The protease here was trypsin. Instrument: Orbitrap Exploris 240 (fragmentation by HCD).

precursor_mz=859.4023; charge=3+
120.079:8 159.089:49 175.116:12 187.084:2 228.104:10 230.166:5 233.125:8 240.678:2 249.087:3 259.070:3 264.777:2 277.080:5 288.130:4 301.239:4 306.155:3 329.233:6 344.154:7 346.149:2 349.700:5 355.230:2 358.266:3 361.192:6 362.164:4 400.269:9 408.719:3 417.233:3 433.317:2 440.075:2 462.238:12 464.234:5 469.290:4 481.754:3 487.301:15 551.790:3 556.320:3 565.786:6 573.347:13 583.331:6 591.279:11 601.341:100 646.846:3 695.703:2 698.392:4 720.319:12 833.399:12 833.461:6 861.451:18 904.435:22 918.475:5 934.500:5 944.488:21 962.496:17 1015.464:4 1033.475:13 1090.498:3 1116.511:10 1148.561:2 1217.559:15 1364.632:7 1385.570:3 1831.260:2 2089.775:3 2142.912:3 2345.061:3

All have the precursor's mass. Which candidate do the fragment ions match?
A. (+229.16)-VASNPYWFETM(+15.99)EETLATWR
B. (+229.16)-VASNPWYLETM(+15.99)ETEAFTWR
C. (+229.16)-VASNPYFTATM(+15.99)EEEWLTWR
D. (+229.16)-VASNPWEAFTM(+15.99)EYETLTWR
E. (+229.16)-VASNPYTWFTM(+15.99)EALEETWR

E, namely (+229.16)-VASNPYTWFTM(+15.99)EALEETWR. b and y ions matched to peaks: 9 for A, 8 for B, 9 for C, 8 for D and 15 for E.

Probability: 99%
Interpreted peaks: 120.08 immonium F | 159.09 immonium W | 175.12 y1 | 230.17 whole tag | 249.09 int TM(+15.99) | 259.07 int M(+15.99)E-H2O | 277.08 int M(+15.99)E | 288.13 int TW | 301.24 a1 | 329.23 b1 | 344.15 int PYT-H2O | 361.19 y2 | 362.16 int PYT | 400.27 b2 | 462.24 y3 | 469.29 b3-H2O | 487.30 b3 | 573.35 a4 | 583.33 b4-H2O | 591.28 y4 | 601.34 b4 | 698.39 b5 | 720.32 y5 | 833.40 y6 | 833.46 a6 | 861.45 b6 | 904.44 y7 | 934.50 a7 | 944.49 b7-H2O | 962.50 b7 | 1015.46 y8-H2O | 1033.48 y8 | 1116.51 y9-CH4SO | 1217.56 y10-CH4SO | 1364.63 y11-CH4SO